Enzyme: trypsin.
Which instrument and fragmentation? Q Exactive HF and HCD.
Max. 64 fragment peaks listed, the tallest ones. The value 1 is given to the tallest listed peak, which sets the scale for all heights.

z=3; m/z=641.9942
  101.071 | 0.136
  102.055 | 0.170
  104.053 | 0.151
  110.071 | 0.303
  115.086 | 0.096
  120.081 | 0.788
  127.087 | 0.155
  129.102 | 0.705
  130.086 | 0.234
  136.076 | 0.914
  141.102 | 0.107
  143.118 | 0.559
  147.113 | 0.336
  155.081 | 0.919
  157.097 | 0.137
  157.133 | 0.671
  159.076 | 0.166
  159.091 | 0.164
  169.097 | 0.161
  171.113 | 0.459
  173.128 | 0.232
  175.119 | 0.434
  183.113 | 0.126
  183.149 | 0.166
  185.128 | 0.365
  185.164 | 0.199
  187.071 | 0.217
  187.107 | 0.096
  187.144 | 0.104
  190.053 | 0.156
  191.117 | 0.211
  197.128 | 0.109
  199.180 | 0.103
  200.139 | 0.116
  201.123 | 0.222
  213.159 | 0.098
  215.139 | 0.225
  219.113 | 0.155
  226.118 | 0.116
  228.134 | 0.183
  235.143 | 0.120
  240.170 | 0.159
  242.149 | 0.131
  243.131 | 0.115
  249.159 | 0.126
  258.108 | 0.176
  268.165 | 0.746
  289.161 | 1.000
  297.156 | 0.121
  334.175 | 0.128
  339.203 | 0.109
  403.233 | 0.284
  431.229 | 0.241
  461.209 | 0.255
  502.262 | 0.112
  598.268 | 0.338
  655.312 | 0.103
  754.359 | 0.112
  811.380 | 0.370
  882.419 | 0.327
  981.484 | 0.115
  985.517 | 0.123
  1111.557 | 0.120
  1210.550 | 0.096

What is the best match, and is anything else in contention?
AIPGLYAAGEVAGGVHGN[+0.9840]NR
ID confidence: probable
Could also be: AIPGLYAAGEVAGGVHGNN[+0.9840]R [outside chance]

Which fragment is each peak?
- Imm-E, 102.055
- Imm-H, 110.071
- Imm-Y, 136.076
- a2, 157.133
- y1, 175.119
- b2, 185.128
- internal-VAG, 228.134
- internal-AGE, 258.108
- internal-IPG, 268.165
- y2, 289.161
- internal-GLY, 334.175
- b4, 339.203
- internal-PGLY, 431.229
- y4, 461.209
- internal-PGLYA, 502.262
- y5, 598.268
- y14^2+, 655.312
- y7, 754.359
- y8, 811.380
- y9, 882.419
- y10, 981.484

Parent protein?
Cytochrome b5 heme-binding domain-containing protein (PCOR1329_LOCUS7183, A0ABN9Q2J5, Prorocentrum cordatum), residues 3306 to 3325 (other genes whose proteins hold it: 8).